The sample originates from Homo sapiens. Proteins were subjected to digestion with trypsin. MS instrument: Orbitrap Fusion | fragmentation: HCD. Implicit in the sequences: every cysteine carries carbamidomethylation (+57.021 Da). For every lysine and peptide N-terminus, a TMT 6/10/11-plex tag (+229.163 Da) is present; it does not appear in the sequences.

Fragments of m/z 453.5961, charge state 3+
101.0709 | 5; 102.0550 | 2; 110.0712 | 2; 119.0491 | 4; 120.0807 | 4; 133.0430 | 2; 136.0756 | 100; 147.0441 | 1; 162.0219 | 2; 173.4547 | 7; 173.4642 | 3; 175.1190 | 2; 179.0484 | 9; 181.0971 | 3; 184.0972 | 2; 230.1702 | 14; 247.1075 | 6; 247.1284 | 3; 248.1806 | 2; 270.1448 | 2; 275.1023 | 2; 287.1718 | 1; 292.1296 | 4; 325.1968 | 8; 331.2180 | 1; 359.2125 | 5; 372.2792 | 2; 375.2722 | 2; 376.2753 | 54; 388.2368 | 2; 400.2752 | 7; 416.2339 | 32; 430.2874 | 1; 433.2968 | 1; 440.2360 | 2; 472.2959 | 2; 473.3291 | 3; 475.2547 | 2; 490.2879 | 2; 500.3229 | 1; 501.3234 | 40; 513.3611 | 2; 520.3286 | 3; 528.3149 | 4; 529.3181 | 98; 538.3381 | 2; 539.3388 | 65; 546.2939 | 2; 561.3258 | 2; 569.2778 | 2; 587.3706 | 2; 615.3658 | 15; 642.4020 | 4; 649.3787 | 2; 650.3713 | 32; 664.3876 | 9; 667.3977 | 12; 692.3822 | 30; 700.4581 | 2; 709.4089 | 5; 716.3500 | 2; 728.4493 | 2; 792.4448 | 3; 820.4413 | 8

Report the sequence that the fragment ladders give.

Charge 3+ and m/z 453.5961 put the neutral mass of the precursor at 1357.766 Da.

y series, C-terminal end first, starting from the mass of water plus a proton (19.018):
y1 376.2753: +357.2575 = K(+229.16)
y2 539.3388: +163.0635 = Y
y3 667.3977: +128.0589 = Q
MH+ exceeds the last y ion by 691.38, corresponding to an unresolved gap

b-ion series, N-terminus onward, starting at 1.007 (a proton):
b1 359.2125: +358.2052 = E with the terminal +229.16
b2 416.2339: +57.0214 = G
b3 529.3181: +113.0842 = L/I
b4 692.3822: +163.0641 = Y
b5 820.4413: +128.0591 = Q
MH+ minus water minus the last b ion: 520.32 = perhaps K(+229.16) + Y (order unknown)

Sequence matched: EGLYQYK (theoretical mass 1357.765 Da). The mass differences alone cannot distinguish L from I.

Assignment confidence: 0.99
Marked peaks: y1 376.2753; y2 539.3388; y3 667.3977; b1 359.2125; b2 416.2339; b3 529.3181; b4 692.3822; b5 820.4413; y3-17 650.3713; a1 331.2180; a2 388.2368; a3 501.3234; a4 664.3876; a5 792.4448; int(YQ) 292.1296; imm(Q) 101.0709; imm(E) 102.0550; imm(Y) 136.0756; intact tag 230.1702